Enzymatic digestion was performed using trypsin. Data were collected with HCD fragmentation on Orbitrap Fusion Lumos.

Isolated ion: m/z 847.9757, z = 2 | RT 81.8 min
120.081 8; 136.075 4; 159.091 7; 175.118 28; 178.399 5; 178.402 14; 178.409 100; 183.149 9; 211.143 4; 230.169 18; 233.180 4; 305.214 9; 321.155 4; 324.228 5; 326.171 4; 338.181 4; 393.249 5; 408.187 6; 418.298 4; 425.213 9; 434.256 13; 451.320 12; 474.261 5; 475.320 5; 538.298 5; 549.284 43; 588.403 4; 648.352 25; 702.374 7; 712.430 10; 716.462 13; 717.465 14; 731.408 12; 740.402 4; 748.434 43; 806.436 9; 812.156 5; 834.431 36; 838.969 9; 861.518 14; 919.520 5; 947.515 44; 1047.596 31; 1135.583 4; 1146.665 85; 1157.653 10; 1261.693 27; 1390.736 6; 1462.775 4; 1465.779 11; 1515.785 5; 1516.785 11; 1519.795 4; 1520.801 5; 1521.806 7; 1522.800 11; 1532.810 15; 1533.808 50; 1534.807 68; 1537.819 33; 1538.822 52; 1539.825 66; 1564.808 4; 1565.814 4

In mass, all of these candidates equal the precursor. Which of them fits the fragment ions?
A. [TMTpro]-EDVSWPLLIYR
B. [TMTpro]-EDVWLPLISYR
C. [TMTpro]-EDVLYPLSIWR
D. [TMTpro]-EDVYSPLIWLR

Answer: B ([TMTpro]-EDVWLPLISYR).

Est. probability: 0.99
Fragment annotation: 175.118 is y1 +R | 338.181 is y2 +Y | 425.213 is y3 +S | 538.298 is y4 +I | 748.434 is y6 +PL | 861.518 is y7 +L | 1047.596 is y8 +W | 1146.665 is y9 +V | 1261.693 is y10 +D | 434.256 is b1 +[TMTpro]-E | 549.284 is b2 +D | 648.352 is b3 +V | 834.431 is b4 +W | 947.515 is b5 +L | 1157.653 is b7 +PL | 321.155 is y2-NH3 | 408.187 is y3-NH3 | 731.408 is y6-NH3 | 806.436 is a4 | 919.520 is a5 | 838.969 is parent-H2O^2+ | 183.149 is LP-CO internal | 211.143 is LP internal | 324.228 is LPL internal | 136.075 is Imm-Y | 159.091 is Imm-W | 305.214 is intact tag